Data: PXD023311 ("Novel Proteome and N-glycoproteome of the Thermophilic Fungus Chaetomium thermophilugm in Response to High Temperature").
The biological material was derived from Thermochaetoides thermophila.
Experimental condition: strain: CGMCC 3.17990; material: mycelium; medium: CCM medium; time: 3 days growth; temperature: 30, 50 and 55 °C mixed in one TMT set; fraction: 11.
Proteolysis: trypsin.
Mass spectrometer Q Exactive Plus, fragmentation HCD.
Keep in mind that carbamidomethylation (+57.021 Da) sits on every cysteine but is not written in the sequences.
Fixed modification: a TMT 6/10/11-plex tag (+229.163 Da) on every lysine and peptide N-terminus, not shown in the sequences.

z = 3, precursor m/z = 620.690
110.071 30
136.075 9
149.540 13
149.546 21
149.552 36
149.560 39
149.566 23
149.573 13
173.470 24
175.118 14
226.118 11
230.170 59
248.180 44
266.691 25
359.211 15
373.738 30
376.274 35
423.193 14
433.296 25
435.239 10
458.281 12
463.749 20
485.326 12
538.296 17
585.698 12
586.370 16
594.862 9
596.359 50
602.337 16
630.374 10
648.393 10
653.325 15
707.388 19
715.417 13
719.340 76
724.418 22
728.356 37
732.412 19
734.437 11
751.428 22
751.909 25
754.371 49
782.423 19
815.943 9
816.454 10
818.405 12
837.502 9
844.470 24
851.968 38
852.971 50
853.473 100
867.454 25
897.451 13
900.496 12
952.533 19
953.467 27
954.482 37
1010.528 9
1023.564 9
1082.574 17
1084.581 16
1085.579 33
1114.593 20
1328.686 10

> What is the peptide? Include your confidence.
EAATIGQVDVDRK (0.99)

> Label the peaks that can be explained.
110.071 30 unknown
136.075 9 unknown
149.540 13 unknown
149.546 21 unknown
149.552 36 unknown
149.560 39 unknown
149.566 23 unknown
149.573 13 unknown
173.470 24 unknown
175.118 14 unknown
226.118 11 unknown
230.170 59 cleaved tag
248.180 44 unknown
266.691 25 y2^2+
359.211 15 b1
373.738 30 y4^2+
376.274 35 y1
423.193 14 unknown
433.296 25 unknown
435.239 10 unknown
458.281 12 unknown
463.749 20 unknown
485.326 12 unknown
538.296 17 unknown
585.698 12 unknown
586.370 16 unknown
594.862 9 unknown
596.359 50 unknown
602.337 16 b4
630.374 10 y3-NH3
648.393 10 unknown
653.325 15 unknown
707.388 19 unknown
715.417 13 b5
719.340 76 unknown
724.418 22 unknown
728.356 37 unknown
732.412 19 unknown
734.437 11 unknown
751.428 22 y12^2+
751.909 25 unknown
754.371 49 unknown
782.423 19 unknown
815.943 9 unknown
816.454 10 unknown
818.405 12 unknown
837.502 9 unknown
844.470 24 y5-NH3
851.968 38 unknown
852.971 50 unknown
853.473 100 unknown
867.454 25 unknown
897.451 13 unknown
900.496 12 b7
952.533 19 unknown
953.467 27 unknown
954.482 37 unknown
1010.528 9 unknown
1023.564 9 unknown
1082.574 17 unknown
1084.581 16 unknown
1085.579 33 unknown
1114.593 20 b9
1328.686 10 b11